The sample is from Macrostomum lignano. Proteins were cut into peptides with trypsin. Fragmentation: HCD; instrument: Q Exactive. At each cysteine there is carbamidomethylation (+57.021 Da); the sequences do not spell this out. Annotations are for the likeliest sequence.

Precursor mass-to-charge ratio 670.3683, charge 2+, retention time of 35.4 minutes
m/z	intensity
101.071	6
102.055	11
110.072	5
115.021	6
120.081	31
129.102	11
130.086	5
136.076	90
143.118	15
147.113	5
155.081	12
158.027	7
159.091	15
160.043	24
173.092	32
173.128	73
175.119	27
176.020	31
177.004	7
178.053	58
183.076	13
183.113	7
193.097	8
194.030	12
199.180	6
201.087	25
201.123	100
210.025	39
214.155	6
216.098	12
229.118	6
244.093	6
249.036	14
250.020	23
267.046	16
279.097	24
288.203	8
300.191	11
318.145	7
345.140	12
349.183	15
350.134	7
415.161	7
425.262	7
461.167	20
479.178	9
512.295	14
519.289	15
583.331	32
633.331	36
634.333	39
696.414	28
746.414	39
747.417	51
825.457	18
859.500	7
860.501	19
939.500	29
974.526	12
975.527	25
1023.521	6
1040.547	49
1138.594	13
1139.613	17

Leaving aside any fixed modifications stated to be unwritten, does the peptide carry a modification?
No, none to report.

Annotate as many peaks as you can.
- y1 +R, 175.119
- y2 +L, 288.203
- y3 +H, 425.262
- y4 +S, 512.295
- y5 +A, 583.331
- y6 +I, 696.414
- y7 +E, 825.457
- y8 +N, 939.500
- y9 +T, 1040.547
- y10 +V, 1139.613
- b2 +SL, 201.123
- b3 +V, 300.191
- y9-NH3, 1023.521
- b2-H2O, 183.113
- a2, 173.128
- TNE internal, 345.140
- Imm-E, 102.055
- Imm-H, 110.072

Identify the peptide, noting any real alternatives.
SLVTNEIASHLR (0.99)
Probably mixed in: EAYDIINGISSR, 2+, precursor 669.34. Ions: b2 201.087, y3 349.183, b4 479.178, y5 519.289, y6 633.331, y7 746.414, y8 859.500, y9 974.526